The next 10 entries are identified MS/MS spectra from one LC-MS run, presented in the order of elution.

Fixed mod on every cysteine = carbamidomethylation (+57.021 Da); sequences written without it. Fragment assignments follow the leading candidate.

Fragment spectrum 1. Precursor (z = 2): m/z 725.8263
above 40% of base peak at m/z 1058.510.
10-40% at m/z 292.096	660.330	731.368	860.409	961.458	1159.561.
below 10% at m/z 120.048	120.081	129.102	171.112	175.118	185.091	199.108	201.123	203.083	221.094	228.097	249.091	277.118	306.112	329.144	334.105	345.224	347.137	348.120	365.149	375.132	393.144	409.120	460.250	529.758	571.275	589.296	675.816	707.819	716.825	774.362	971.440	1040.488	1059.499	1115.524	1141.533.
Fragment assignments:
* 1058.51 = y10
* 731.37 = y7
* 1159.56 = y11
* 292.10 = b3
* 961.46 = y9
* 860.41 = y8
* 660.33 = y6
* 345.22 = y3
* 393.14 = b4
* 175.12 = y1
* 589.30 = y5
* 460.25 = y4
* 375.13 = b4-H2O
* 249.09 = int. M[Oxidation]T
* 529.76 = y10++
* 329.14 = b4-CH4SO
* 228.10 = b3-CH4SO
* 221.09 = int. M[Oxidation]T-CO
* 199.11 = int. TP
* 306.11 = int. GM[Oxidation]T
* 716.83 = parent-H2O++
* 365.15 = a4
* 171.11 = int. AV
Sequences that fit:
* SGM[Oxidation]TPTEAAEDAVR 0.99
Precursor mass error: -1.7 ppm | Bonds covered: 10 of 13 | Protein match: Uncharacterized protein (SMACR_06038, A0A8S8ZFW5)

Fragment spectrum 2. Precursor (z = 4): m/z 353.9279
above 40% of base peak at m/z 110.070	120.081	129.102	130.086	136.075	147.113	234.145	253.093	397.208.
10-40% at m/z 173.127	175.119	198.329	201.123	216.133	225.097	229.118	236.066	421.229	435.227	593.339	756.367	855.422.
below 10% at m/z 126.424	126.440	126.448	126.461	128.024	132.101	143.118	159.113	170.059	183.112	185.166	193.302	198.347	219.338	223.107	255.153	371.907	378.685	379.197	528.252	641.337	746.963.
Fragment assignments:
* 129.10 = y1-H2O
* 136.08 = immonium Y
* 120.08 = immonium F
* 397.21 = y3
* 130.09 = y1-NH3
* 253.09 = int. DH
* 147.11 = y1
* 234.15 = y2
* 110.07 = immonium H
* 229.12 = b2
* 201.12 = a2
* 756.37 = b6
* 216.13 = y2-H2O
* 855.42 = y7-CH4SO
* 435.23 = b7++
* 225.10 = int. DH-CO
* 378.69 = b6++
* 528.25 = int. DHKF
* 379.20 = y3-H2O
* 641.34 = b5
Sequences that fit:
* LDHKFDLM[Oxidation]YSK 0.99
Precursor mass error: +1.3 ppm | Bonds covered: 7 of 10 | Protein match: Tubulin alpha chain (SMACR_04628, A0A8S9A4Y9)

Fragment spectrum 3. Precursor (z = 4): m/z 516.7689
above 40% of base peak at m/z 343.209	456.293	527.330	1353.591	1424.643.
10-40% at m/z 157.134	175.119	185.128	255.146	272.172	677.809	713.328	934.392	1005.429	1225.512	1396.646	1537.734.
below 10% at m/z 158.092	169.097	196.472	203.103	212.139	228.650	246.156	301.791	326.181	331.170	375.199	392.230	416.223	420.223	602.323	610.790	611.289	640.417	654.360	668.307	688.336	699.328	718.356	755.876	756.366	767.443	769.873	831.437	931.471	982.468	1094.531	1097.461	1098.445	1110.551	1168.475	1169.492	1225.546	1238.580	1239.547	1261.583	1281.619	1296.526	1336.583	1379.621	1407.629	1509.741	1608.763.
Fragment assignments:
* 527.33 = y5
* 1353.59 = b12
* 1424.64 = b13
* 456.29 = y4
* 343.21 = y3
* 1396.65 = a13
* 255.15 = y2-NH3
* 272.17 = y2
* 157.13 = int. AI-CO
* 1537.73 = b14
* 175.12 = y1
* 185.13 = int. AI
* 1336.58 = b12-NH3
* 1407.63 = b13-NH3
* 420.22 = b4
* 1509.74 = a14
* 1608.76 = b15
* 326.18 = y3-NH3
* 640.42 = y6
* 1238.58 = b11
* 668.31 = b12-H2O++
* 1094.53 = b9
* 228.65 = y4++
* 392.23 = a4
* 158.09 = y1-NH3
* 611.29 = b11-NH3++
* 169.10 = b2-NH3
* 610.79 = b11-H2O++
* 931.47 = b8
Sequences that fit:
* KGAYPEREYGSDAIAIAPR 0.99
Precursor mass error: +1.4 ppm | Bonds covered: 11 of 18 | Protein match: Uncharacterized protein (SMACR_08187, A0A8S8ZLK3)

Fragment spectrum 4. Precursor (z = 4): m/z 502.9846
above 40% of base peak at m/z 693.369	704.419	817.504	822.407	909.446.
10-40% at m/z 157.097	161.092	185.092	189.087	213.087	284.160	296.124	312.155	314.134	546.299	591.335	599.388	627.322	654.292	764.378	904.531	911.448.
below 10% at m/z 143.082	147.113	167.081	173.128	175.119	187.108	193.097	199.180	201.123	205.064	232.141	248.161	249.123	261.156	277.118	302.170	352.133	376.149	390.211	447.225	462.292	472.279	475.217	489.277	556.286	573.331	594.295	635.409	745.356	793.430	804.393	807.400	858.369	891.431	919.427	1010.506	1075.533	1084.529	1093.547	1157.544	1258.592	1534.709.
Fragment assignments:
* 764.38 = y8
* 627.32 = y7
* 911.45 = y9
* 1157.54 = y11
* 187.11 = y2-NH3
* 376.15 = b3
* 475.22 = b4
* 447.23 = y9-H2O++
* 556.29 = y6
* 1258.59 = y12
* 261.16 = y3
* 147.11 = y1
* 1010.51 = y10
* 1093.55 = y11-CH4SO
* 1534.71 = y14
Sequences that fit:
* YPDVFETM[Oxidation]VFHATGHGGK 0.90
Precursor mass error: -2.8 ppm | Bonds covered: 11 of 17 | Protein match: Uncharacterized protein (SMACR_01553, A0A8S9A366)
Probably mixed in: TSILETITK (2+, m/z 503.30): b2 189.09, y2 248.16, b3 302.17, y4 462.29, y5 591.34, y6 704.42, y7 817.50, y8 904.53

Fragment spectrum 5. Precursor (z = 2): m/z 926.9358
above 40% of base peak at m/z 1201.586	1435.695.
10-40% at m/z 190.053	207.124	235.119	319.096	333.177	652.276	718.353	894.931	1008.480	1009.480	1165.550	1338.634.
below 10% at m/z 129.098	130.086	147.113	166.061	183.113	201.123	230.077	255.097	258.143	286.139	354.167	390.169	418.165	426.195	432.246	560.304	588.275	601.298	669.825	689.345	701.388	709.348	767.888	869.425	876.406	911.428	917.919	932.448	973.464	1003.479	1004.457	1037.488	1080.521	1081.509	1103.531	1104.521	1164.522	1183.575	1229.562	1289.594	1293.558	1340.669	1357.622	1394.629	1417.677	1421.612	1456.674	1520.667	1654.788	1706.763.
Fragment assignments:
* 1201.59 = y11
* 1435.70 = y13
* 235.12 = int. PH
* 319.10 = b2
* 894.93 = parent-CH4SO++
* 190.05 = b1
* 718.35 = y13++
* 207.12 = int. PH-CO
* 333.18 = y3
* 652.28 = b5
* 1338.63 = y12
* 418.17 = b3
* 255.10 = b2-CH4SO
* 390.17 = a3
* 432.25 = y4
* 1421.61 = b12
* 286.14 = int. VGE
* 147.11 = y1
* 560.30 = y5
* 932.45 = y8
* 1104.52 = y10
* 1003.48 = y9
* 1183.58 = y11-H2O
* 1293.56 = b11
* 1417.68 = y13-H2O
* 1357.62 = b12-CH4SO
* 354.17 = b3-CH4SO
* 588.28 = b5-CH4SO
* 689.35 = y6
* 1164.52 = b10
* 130.09 = y1-NH3
* 917.92 = parent-H2O++
* 669.83 = y12++
* 258.14 = y2-H2O
* 601.30 = y11++
* 767.89 = y14++
* 1229.56 = b11-CH4SO
* 709.35 = y13-H2O++
Sequences that fit:
* [Acetyl]-M[Oxidation]EVPHPTAGWEQVGEK 0.90
Precursor mass error: +5.9 ppm | Bonds covered: 13 of 15 | Protein match: Probable vacuolar protein sorting-associated protein 16 homolog (SMACR_00085, A0A8S8ZK09)

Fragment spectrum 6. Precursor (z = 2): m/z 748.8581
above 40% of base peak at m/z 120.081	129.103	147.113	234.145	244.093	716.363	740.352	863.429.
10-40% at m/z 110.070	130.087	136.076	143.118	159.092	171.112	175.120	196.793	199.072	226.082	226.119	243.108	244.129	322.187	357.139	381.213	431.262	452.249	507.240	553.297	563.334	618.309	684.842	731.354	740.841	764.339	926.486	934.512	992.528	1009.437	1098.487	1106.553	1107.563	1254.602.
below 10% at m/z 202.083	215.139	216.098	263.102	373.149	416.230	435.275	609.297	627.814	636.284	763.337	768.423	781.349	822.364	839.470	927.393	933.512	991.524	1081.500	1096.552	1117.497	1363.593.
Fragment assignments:
* 120.08 = immonium F
* 129.10 = y1-H2O
* 234.15 = y2
* 863.43 = y7
* 740.35 = parent-NH3++
* 147.11 = y1
* 244.09 = b2
* 716.36 = y6
* 381.21 = y3
* 226.08 = b2-H2O
* 553.30 = y5
* 130.09 = y1-NH3
* 452.25 = y4
* 136.08 = immonium Y
* 244.13 = int. DK
* 1098.49 = b9-H2O
* 1106.55 = y9
* 618.31 = y10-H2O++
* 991.52 = y8
* 781.35 = b6
* 763.34 = b6-H2O
* 373.15 = b3-H2O
* 263.10 = int. FD
* 216.10 = a2
* 927.39 = b7-NH3
Sequences that fit:
* ENFDKFYTAFSK 0.99
Precursor mass error: +2.2 ppm | Bonds covered: 10 of 11 | Protein match: Histidine kinase/HSP90-like ATPase domain-containing protein (SMACR_04445, A0A8S8ZWW4)

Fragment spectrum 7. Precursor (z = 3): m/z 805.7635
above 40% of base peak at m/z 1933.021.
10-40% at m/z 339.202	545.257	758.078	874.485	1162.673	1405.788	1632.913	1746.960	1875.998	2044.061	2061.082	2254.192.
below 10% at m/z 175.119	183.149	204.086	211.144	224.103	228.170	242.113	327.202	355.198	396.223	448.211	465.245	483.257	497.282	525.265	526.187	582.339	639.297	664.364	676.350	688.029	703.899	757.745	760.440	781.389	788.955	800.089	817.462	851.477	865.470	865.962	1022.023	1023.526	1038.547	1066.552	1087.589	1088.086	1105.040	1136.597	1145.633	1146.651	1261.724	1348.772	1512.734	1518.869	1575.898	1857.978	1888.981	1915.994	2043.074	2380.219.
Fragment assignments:
* 1933.02 = y19
* 2061.08 = y20
* 1746.96 = y17
* 1632.91 = y16
* 2044.06 = y20-NH3
* 1405.79 = y13
* 1162.67 = y10
* 1876.00 = y18
* 2254.19 = y22-NH3
* 339.20 = int. PLQ
* 1575.90 = y15
* 1915.99 = y19-NH3
* 183.15 = int. PL-CO
* 2043.07 = y20-H2O
* 1518.87 = y14
* 224.10 = b3-H2O
* 211.14 = int. PL
* 1348.77 = y12
* 1145.63 = y10-NH3
* 327.20 = a4
* 355.20 = b4
* 242.11 = b3
* 497.28 = y4
* 1261.72 = y11
* 525.27 = int. PLQGE
* 757.75 = y22+++
* 175.12 = y1
* 483.26 = b5
* 1087.59 = y21++
* 865.47 = y17-NH3++
* 851.48 = y7
* 465.25 = b5-H2O
* 1857.98 = y18-H2O
* 800.09 = parent-NH3+++
* 396.22 = int. PLQG
Sequences that fit:
* GSPLQGENGGLGSVPLTTPRPPQR 0.99
Precursor mass error: +0.8 ppm | Bonds covered: 16 of 23 | Protein match: Asparaginase (SMACR_02440, A0A8S8ZSA7)

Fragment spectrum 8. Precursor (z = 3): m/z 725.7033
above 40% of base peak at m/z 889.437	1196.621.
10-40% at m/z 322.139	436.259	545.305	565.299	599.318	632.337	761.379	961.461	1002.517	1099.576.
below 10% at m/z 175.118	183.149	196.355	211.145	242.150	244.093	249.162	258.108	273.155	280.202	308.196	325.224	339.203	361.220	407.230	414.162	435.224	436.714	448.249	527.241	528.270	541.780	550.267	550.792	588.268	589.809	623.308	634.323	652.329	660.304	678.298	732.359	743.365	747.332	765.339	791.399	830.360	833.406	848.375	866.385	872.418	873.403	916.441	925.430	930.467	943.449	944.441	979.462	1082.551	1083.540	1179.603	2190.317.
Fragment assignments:
* 1196.62 = y11
* 889.44 = y8
* 761.38 = y7
* 632.34 = y6
* 1099.58 = y10
* 545.31 = y5
* 322.14 = b3
* 961.46 = b9-H2O
* 1002.52 = y9
* 565.30 = int. PPLQE
* 848.38 = b8-H2O
* 308.20 = int. LPP
* 175.12 = y1
* 872.42 = y8-NH3
* 1179.60 = y11-NH3
* 866.39 = b8
* 979.46 = b9
* 678.30 = b6
* 183.15 = int. LP-CO
* 339.20 = int. PLQ
* 743.37 = y7-H2O
* 652.33 = int. PPLQES
* 435.22 = b4
* 448.25 = y4
* 211.15 = int. LP
* 273.16 = y5++
* 541.78 = y10-NH3++
* 1082.55 = y10-NH3
* 361.22 = y3
* 747.33 = b7-H2O
* 589.81 = y11-H2O++
* 528.27 = y5-NH3
* 407.23 = a4
* 436.71 = y8-NH3++
* 244.09 = int. DQ
* 660.30 = b6-H2O
* 258.11 = int. QE
* 765.34 = b7
* 242.15 = int. LQ
Sequences that fit:
* TGYIDQSTLPPLQESPSSVR 0.99
Precursor mass error: +1.2 ppm | Bonds covered: 15 of 19 | Protein match: Uncharacterized protein (SMACR_05305, A0A8S8ZWL5)

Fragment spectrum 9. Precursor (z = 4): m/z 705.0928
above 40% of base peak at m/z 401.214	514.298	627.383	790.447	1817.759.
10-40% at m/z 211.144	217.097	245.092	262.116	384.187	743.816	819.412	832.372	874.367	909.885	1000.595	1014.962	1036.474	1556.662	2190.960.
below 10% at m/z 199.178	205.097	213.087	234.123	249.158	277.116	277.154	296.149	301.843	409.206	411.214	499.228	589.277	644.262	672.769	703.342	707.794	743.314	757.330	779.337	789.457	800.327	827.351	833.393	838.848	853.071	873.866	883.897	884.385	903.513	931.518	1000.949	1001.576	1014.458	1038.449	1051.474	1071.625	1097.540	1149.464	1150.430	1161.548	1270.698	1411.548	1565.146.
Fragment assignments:
* 401.21 = y3
* 1817.76 = b16
* 514.30 = y4
* 627.38 = y5
* 790.45 = y6
* 2190.96 = b19
* 1000.60 = y8
* 262.12 = b2
* 384.19 = y3-NH3
* 211.14 = int. PL
* 245.09 = b2-NH3
* 1071.63 = y9
* 1270.70 = y12
* 234.12 = a2
* 249.16 = int. LY-CO
* 1014.46 = b18++
* 873.87 = b15++
* 213.09 = int. PD
* 757.33 = int. PDMYHI
* 277.15 = int. LY
* 903.51 = y7
Sequences that fit:
* FNPDMYHINDYHGAAAPLYLLPER 0.90
Precursor mass error: +1.4 ppm | Bonds covered: 9 of 23 | Protein match: alpha-1,3-glucan synthase (SMACR_05986, A0A8S8ZUS7)

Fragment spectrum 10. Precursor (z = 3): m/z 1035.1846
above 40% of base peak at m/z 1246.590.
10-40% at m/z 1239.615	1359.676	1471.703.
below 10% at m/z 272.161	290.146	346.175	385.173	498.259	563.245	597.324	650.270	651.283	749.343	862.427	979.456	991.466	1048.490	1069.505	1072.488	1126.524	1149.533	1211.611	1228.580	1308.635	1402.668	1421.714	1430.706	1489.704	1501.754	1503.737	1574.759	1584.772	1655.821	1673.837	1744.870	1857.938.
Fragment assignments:
* 1246.59 = y12
* 1471.70 = b14-H2O
* 1239.62 = b12
* 1359.68 = y13
* 1430.71 = y14
* 1228.58 = y12-H2O
* 1126.52 = b11
* 1489.70 = b14
* 1402.67 = b13
* 1584.77 = b15-H2O
* 749.34 = y7
* 650.27 = y6
* 1673.84 = b16
* 862.43 = y8
* 1857.94 = b18
* 1501.75 = y15
* 1149.53 = y11
* 1048.49 = y10
* 1744.87 = b17
* 1655.82 = b16-H2O
* 498.26 = int. PTGEI
* 991.47 = y9
* 563.25 = y5
* 1211.61 = a12
* 385.17 = int. PTGE
* 290.15 = y2
* 979.46 = b10
* 272.16 = int. SLA
* 597.32 = int. PTGEIV
Sequences that fit:
* AVGNLQGHDSFIYSLAALPTGEIVSSGEDR 0.99
Precursor mass error: +2.0 ppm | Bonds covered: 17 of 29 | Protein match: Uncharacterized protein (SMACR_01567, A0A8S9A1I9)

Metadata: Source organism: Sordaria macrospora. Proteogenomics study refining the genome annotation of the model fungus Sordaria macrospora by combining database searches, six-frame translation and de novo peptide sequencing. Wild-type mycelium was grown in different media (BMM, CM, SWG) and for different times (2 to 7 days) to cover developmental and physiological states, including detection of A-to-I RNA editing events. Experimental condition: strain: R19027 (wild type); genotype: wild type; genome: PRJNA391581; material: mycelium; time: 7 days; medium: BMM liquid medium; method: trypsin digestion, pH 8. The digest was prepared with trypsin.